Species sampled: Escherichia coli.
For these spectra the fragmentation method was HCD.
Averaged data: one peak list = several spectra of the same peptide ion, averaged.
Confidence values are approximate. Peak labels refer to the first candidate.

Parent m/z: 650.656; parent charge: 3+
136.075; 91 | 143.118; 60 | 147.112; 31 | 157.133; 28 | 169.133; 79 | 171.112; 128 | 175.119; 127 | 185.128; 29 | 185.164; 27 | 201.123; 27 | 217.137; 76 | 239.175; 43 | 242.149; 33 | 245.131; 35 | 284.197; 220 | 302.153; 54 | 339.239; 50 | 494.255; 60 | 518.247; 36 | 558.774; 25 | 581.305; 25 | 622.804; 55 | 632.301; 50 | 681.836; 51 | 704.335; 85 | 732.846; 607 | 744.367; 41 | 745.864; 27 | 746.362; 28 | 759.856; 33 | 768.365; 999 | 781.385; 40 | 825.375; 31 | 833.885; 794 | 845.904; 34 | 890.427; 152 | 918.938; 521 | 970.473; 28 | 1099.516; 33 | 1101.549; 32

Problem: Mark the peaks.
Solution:
136.08: imm Y
143.12: a2
171.11: b2
175.12: y1
217.14: int(LM-CO)
245.13: int(LM)
284.20: b3
302.15: int(GLM)
558.77: y9(2+)
581.31: y5
622.80: y10(2+)
704.34: y11(2+)
732.85: y12(2+)
744.37: y6
759.86: y13-NH3(2+)
768.37: y13(2+)
825.38: y14-NH3(2+)
833.89: y14(2+)
890.43: y15(2+)
918.94: y16(2+)
970.47: y8-NH3
1099.52: y9-NH3

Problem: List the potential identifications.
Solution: LGLMAGYQESRYSFTAR (prob. 0.99)

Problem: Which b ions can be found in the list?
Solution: b2 and b3.

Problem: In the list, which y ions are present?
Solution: y1, y5, y6, y9, y10, y11, y12, y13, y14, y15 and y16.

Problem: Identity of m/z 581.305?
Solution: The ion y5 gives the peak at m/z 581.305; it corresponds to the last 5 residues (SFTAR), charge 1+.

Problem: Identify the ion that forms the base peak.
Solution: The peak at m/z 768.365 belongs to y13(2+), i.e. the last 13 residues (AGYQESRYSFTAR), charge 2+.